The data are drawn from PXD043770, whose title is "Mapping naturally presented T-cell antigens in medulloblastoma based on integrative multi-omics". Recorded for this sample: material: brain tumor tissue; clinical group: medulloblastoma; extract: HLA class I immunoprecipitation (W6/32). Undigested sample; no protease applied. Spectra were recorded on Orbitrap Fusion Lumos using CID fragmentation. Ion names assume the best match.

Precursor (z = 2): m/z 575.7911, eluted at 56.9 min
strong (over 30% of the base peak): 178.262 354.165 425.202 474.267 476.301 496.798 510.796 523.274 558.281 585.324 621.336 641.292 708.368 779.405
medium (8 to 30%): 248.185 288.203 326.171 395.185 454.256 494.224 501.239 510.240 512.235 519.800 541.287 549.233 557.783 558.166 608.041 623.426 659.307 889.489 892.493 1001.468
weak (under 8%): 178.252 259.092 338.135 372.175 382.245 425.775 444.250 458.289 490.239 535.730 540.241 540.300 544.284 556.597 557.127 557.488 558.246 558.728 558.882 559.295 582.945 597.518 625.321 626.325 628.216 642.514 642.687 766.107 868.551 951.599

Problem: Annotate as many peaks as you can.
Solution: 288.203 (y2); 474.267 (y4); 621.336 (y5); 708.368 (y6); 779.405 (y7); 892.493 (y8); 259.092 (b2); 372.175 (b3); 510.240 (b9^2); 354.165 (b3-18); 425.202 (b4-18); 512.235 (b5-18); 659.307 (b6-18); 1001.468 (b9-18); 501.239 (b9-18^2); 490.239 (int FGER)

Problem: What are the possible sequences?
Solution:
  EEIASFGERI - 0.99

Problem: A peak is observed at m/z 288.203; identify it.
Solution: The ion at m/z 288.203 is y2, corresponding to the last 2 residues (RI), charge 1+.